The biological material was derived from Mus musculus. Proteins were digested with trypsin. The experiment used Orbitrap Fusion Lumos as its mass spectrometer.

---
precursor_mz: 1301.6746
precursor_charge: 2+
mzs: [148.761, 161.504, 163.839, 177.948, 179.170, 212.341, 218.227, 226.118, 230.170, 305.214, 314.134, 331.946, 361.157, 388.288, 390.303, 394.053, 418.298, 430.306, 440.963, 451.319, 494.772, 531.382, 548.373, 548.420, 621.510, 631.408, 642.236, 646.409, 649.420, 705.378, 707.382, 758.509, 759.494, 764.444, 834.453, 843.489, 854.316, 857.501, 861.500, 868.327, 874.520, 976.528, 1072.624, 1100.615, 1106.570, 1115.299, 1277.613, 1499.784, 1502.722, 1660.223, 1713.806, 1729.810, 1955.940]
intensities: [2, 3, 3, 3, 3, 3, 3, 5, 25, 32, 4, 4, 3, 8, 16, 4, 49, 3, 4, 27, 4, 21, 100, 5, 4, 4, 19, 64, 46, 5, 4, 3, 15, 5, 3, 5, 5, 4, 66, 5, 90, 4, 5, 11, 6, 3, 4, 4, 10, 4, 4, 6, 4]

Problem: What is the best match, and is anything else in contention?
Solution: (tmtpro)-LLDLDPEPQGDEDPDTPK(tmtpro)
Estimated confidence: near certain, 99%

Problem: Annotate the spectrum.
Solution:
226.118  internal PQ
305.214  whole tag
314.134  internal PDT
390.303  a(1)
418.298  b(1)
451.319  y(1)
531.382  b(2)
548.373  y(2)
631.408  y(3)-18
642.236  internal PQGDED
646.409  b(3)
649.420  y(3)
759.494  b(4)
764.444  y(4)
843.489  y(5)-18
861.500  y(5)
874.520  b(5)
976.528  y(6)
1072.624  a(7)
1100.615  b(7)
1277.613  y(9)
1502.722  y(11)

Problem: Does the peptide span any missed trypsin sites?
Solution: Missed cleavages: none.

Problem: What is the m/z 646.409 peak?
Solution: That peak, m/z 646.409, is b(3): the first 3 residues (LLD), charge 1+.